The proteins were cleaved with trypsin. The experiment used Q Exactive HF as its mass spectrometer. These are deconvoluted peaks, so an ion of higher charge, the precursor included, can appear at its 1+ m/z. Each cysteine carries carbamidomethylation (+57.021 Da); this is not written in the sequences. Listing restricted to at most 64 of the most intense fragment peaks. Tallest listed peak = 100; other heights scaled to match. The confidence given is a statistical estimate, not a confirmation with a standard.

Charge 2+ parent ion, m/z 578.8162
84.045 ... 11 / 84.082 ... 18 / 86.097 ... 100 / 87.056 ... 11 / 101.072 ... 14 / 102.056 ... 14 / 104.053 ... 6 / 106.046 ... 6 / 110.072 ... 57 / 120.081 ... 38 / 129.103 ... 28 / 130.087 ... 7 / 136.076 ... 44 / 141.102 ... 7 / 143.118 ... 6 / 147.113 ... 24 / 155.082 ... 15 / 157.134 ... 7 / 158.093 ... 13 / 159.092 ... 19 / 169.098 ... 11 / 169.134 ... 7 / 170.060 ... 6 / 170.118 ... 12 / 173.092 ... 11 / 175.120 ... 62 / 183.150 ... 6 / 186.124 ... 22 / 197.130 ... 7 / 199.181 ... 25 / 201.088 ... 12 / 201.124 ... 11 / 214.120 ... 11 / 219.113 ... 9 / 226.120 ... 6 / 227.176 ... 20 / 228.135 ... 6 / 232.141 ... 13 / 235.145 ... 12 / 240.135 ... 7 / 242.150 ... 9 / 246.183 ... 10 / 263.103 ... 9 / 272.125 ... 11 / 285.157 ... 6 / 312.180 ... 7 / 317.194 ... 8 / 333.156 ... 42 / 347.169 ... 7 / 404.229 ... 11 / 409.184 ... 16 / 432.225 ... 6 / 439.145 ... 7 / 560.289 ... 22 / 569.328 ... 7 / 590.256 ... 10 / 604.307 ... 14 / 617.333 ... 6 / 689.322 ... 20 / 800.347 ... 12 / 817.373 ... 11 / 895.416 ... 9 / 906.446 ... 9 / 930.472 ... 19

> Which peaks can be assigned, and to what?
  175.120 y1 +R
  232.141 y2 +G
  347.169 y3 +D
  590.256 y5 +QD
  689.322 y6 +V
  930.472 y8 +IQ
  227.176 b2 +LL
  158.093 y1-NH3
  199.181 a2
  84.045 imm. Q-NH3
  86.097 imm. L/I
  101.072 imm. Q

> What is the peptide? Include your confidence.
LLIQVQDDGR
Conf.: 90%

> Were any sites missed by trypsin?
No.

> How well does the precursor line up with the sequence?
Expected m/z 578.8197; deviation -6.0 ppm.